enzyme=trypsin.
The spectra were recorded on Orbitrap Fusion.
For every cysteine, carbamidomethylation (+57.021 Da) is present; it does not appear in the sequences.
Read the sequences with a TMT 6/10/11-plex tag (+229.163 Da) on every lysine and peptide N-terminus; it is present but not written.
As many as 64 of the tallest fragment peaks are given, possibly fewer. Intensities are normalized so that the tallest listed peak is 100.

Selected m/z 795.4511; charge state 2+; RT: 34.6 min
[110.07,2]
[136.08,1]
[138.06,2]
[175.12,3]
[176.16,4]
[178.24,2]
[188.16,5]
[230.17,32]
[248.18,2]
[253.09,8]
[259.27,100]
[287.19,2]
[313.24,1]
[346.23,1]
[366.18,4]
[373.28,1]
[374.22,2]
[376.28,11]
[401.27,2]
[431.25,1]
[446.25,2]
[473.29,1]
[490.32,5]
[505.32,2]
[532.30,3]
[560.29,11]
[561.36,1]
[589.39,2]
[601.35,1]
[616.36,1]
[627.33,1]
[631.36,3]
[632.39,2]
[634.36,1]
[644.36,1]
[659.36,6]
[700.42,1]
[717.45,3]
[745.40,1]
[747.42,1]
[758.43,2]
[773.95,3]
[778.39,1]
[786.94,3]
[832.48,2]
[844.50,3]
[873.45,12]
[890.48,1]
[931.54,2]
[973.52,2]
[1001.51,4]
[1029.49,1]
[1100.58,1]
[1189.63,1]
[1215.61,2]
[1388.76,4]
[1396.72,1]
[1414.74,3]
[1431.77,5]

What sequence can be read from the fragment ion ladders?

The uncharged mass of the precursor at m/z 795.4511 (2+) is 1588.888 Da.

y ions read from the C-terminal end; the starting point is water plus a proton (19.018):
y1 376.28: +357.26 = K(+229.16)
y2 490.32: +114.04 = N
y3 589.39: +99.07 = V
y4 717.45: +128.06 = Q
y5 832.48: +115.03 = D
y6 931.54: +99.06 = V
From the last y ion to the intact peptide (MH+): 658.35 = unidentified residues

b ladder, starting at 1.007 for a proton, read from the N-terminus:
b1 287.19: +286.18 = G with the terminal +229.16
b2 374.22: +87.03 = S
b3 431.25: +57.03 = G
b4 560.29: +129.04 = E
b5 659.36: +99.07 = V
b6 758.43: +99.07 = V
b7 873.45: +115.02 = D
b8 1001.51: +128.06 = Q
b9 1100.58: +99.07 = V
From the last b ion to the whole peptide (MH+ - H2O): 471.30 = a gap, perhaps K(+229.16) + N

The peptide matched here is GSGEVVDQVNK; its mass is calculated as 1588.883 Da.

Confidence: very high
Peak assignments:
m/z 230.17: whole tag
m/z 287.19: b1
m/z 346.23: a2
m/z 374.22: b2
m/z 376.28: y1
m/z 431.25: b3
m/z 473.29: y2-NH3
m/z 490.32: y2
m/z 532.30: a4
m/z 560.29: b4
m/z 589.39: y3
m/z 631.36: a5
m/z 659.36: b5
m/z 700.42: y4-NH3
m/z 717.45: y4
m/z 758.43: b6
m/z 786.94: parent-NH3++
m/z 832.48: y5
m/z 873.45: b7
m/z 931.54: y6
m/z 973.52: a8
m/z 1001.51: b8
m/z 1100.58: b9